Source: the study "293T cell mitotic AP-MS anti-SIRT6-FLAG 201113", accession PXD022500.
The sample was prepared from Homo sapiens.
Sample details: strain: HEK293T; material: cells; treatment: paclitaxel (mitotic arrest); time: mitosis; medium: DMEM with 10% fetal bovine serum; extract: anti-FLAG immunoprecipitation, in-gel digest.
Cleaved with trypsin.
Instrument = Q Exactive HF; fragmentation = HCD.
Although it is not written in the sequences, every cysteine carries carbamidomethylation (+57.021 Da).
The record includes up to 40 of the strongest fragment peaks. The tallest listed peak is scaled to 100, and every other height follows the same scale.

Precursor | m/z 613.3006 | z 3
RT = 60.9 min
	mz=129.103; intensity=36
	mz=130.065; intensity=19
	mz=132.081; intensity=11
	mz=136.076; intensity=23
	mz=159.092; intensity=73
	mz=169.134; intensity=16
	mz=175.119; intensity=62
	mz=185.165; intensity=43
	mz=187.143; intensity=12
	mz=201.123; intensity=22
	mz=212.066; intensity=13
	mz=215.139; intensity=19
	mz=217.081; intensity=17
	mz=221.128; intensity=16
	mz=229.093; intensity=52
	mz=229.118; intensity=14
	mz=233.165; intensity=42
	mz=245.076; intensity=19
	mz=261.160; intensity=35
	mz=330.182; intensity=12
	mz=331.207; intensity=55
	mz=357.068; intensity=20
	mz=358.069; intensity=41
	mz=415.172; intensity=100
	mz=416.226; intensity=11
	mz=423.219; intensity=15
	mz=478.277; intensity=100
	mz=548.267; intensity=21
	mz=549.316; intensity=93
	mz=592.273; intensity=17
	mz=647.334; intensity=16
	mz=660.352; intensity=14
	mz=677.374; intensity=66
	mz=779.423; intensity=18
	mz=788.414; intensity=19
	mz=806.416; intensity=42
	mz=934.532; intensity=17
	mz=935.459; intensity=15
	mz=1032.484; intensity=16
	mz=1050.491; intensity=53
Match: NNWIFIDEEQAFGVR
Posterior probability: 99%
Also possible: -
Modified residues: none
Elemental formula: C84H120N22O25
Share of listed intensity explained: 71%
Cleavages seen: 10 of 14
From protein: Protein PRRC2B (PRRC2B, Q5JSZ5)
Annotated peaks:
	mz=129.103; intensity=36; ion=n/a
	mz=130.065; intensity=19; ion=n/a
	mz=132.081; intensity=11; ion=n/a
	mz=136.076; intensity=23; ion=n/a
	mz=159.092; intensity=73; ion=Imm-W
	mz=169.134; intensity=16; ion=n/a
	mz=175.119; intensity=62; ion=y(1)
	mz=185.165; intensity=43; ion=n/a
	mz=187.143; intensity=12; ion=n/a
	mz=201.123; intensity=22; ion=int(ID-CO)
	mz=212.066; intensity=13; ion=b(2)-NH3
	mz=215.139; intensity=19; ion=n/a
	mz=217.081; intensity=17; ion=int(DE-CO)
	mz=221.128; intensity=16; ion=n/a
	mz=229.093; intensity=52; ion=b(2)
	mz=229.118; intensity=14; ion=int(ID)
	mz=233.165; intensity=42; ion=int(IF-CO)
	mz=245.076; intensity=19; ion=int(DE)
	mz=261.160; intensity=35; ion=int(IF)
	mz=330.182; intensity=12; ion=n/a
	mz=331.207; intensity=55; ion=y(3)
	mz=357.068; intensity=20; ion=n/a
	mz=358.069; intensity=41; ion=n/a
	mz=415.172; intensity=100; ion=b(3)
	mz=416.226; intensity=11; ion=n/a
	mz=423.219; intensity=15; ion=n/a
	mz=478.277; intensity=100; ion=y(4)
	mz=548.267; intensity=21; ion=n/a
	mz=549.316; intensity=93; ion=y(5)
	mz=592.273; intensity=17; ion=n/a
	mz=647.334; intensity=16; ion=n/a
	mz=660.352; intensity=14; ion=y(6)-NH3
	mz=677.374; intensity=66; ion=y(6)
	mz=779.423; intensity=18; ion=n/a
	mz=788.414; intensity=19; ion=b(6)
	mz=806.416; intensity=42; ion=y(7)
	mz=934.532; intensity=17; ion=n/a
	mz=935.459; intensity=15; ion=y(8)
	mz=1032.484; intensity=16; ion=b(8)
	mz=1050.491; intensity=53; ion=y(9)